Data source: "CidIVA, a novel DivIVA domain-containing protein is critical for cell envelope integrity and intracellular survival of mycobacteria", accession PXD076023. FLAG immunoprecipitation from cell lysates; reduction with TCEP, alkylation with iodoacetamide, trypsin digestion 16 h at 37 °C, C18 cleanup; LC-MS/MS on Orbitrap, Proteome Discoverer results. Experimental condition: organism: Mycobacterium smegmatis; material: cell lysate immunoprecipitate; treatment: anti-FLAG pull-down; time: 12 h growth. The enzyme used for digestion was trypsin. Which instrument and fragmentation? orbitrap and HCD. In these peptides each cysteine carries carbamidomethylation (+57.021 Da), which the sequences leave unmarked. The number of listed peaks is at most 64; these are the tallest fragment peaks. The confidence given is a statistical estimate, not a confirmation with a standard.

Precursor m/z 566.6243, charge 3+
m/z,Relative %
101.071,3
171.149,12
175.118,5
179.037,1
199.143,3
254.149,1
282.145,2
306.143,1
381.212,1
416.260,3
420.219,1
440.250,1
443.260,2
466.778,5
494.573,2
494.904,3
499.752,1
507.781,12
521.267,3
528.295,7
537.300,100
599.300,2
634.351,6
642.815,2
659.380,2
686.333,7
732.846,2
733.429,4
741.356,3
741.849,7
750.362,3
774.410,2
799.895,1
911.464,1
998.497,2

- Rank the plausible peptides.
  1. VVQSSAQSHDKDLQR [99%]

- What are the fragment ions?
  175.118 y1; 416.260 y3; 659.380 y5; 774.410 y6; 911.464 y7; 998.497 y8; 499.752 y8++; 599.300 y10++; 642.815 y11++; 686.333 y12++; 750.362 y13++; 799.895 y14++; 199.143 b2; 741.356 y13-H2O++; 741.849 y13-NH3++; 171.149 a2; 101.071 Q immonium

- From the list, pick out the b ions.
  b2.